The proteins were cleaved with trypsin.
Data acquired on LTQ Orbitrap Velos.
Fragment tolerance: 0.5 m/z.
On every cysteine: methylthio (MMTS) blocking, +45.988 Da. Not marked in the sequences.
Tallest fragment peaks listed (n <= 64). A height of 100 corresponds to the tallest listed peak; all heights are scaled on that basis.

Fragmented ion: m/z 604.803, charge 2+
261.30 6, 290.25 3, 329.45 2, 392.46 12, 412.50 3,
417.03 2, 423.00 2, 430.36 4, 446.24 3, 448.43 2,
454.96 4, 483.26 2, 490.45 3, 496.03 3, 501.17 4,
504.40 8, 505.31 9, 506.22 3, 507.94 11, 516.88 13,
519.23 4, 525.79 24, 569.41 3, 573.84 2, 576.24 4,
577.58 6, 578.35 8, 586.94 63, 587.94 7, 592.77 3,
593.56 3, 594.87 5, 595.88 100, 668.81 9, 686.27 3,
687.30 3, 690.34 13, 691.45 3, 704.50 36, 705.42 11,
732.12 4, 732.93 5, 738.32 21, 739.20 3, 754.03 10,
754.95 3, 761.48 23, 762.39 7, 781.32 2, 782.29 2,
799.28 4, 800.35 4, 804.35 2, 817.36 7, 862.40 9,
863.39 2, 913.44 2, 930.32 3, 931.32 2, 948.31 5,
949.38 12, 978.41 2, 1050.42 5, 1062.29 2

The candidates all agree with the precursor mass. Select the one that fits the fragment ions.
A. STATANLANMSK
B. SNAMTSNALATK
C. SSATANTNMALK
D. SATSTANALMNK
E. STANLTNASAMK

Choice D (SATSTANALMNK). How many b and y ions match? 2 for A, 4 for B, 4 for C, 16 for D and 4 for E.

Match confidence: 0.99
Peak assignments: y2 +NK (261.30) | y3 +M (392.46) | y4 +L (505.31) | y5 +A (576.24) | y6 +N (690.34) | y7 +A (761.48) | y8 +T (862.40) | y9 +S (949.38) | y10 +T (1050.42) | y10^2+ (525.79) | b6 (519.23) | b8 +NA (704.50) | b9 +L (817.36) | b10 +M (948.31) | y10-H2O^2+ (516.88) | b6-H2O (501.17) | b8-H2O (686.27) | b8-NH3 (687.30) | b9-NH3 (800.35) | parent-H2O^2+ (595.88) | y4 isotope (506.22) | y6 isotope (691.45) | b8 isotope (705.42) | y7 isotope (762.39) | y8 isotope (863.39)